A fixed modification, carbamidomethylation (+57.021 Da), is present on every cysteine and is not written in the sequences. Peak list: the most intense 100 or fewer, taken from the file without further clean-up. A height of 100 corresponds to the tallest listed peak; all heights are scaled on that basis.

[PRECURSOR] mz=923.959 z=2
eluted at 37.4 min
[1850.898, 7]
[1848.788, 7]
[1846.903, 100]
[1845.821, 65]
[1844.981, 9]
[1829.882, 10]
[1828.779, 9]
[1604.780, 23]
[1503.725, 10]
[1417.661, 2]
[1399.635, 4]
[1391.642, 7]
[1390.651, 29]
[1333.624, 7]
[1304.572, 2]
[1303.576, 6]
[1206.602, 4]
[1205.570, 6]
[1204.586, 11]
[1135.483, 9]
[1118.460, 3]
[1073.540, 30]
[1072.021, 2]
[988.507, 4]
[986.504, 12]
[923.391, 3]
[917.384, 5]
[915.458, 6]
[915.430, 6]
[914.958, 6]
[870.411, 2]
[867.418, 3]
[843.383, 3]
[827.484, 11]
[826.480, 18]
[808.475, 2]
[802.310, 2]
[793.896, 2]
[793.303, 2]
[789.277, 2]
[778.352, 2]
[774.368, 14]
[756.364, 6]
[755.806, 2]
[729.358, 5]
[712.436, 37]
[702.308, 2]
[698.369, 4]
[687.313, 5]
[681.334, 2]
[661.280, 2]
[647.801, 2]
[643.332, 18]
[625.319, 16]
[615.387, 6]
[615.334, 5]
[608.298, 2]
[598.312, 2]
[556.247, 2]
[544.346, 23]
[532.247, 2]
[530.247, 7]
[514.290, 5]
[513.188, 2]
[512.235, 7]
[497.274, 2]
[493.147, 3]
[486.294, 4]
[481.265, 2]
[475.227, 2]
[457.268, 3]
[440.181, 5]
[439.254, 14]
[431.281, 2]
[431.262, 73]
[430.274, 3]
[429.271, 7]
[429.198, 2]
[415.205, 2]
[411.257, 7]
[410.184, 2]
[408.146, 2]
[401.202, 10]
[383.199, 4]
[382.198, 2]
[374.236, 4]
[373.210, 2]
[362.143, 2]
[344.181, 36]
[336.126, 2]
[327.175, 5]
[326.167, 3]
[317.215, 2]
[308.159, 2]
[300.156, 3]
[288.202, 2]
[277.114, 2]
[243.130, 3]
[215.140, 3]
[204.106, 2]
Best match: LETIGEMSCNPAIGGLGK
Estimated probability: 99%
Calculated mass: 1845.8965 Da
Intensity explained: 72%
Backbone bonds with an ion: 15 of 17
From protein: tRNA uridine 5-carboxymethylaminomethyl modification enzyme MnmG (mnmG, B8GW33)
Measured neutral mass: 1845.903 Da
Stretches of unproven order: L16-K18
Peak assignments:
mz,ion
317.215,y_3
374.236,y_4
431.262,y_5
544.346,y_6
615.387,y_7
712.436,y_8
826.480,y_9
986.504,y_10
1073.540,y_11
1204.586,y_12
1333.624,y_13
1390.651,y_14
1503.725,y_15
1604.780,y_16
867.418,y_17^2
243.130,b_2
344.181,b_3
457.268,b_4
514.290,b_5
643.332,b_6
774.368,b_7
1135.483,b_10
1303.576,b_12
687.313,y_14-NH3^2
793.896,y_16-H2O^2
326.167,b_3-H2O
439.254,b_4-H2O
625.319,b_6-H2O
756.364,b_7-H2O
843.383,b_8-H2O
1118.460,b_10-NH3
1399.635,b_13-NH3
215.140,a_2
429.271,a_4
486.294,a_5
615.334,a_6
914.958,prec-H2O^2
915.430,prec-NH3^2
1846.903,prec
300.156,internal IGE
401.202,internal ETIG
430.274,a_4 M+1
431.281,a_4 M+2
827.484,y_9 M+1
915.458,prec-H2O^2 M+1
1304.572,b_12 M+1
1391.642,y_14 M+1

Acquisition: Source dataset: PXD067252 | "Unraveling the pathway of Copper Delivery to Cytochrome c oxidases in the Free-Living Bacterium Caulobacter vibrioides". Organism(s): Caulobacter vibrioides NA1000. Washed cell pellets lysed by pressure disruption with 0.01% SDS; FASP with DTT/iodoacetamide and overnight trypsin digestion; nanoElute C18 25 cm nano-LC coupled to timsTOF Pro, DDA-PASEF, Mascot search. The sample: strain: NA1000; material: whole cells. Protease used: trypsin. Spectra were acquired on timsTOF Pro.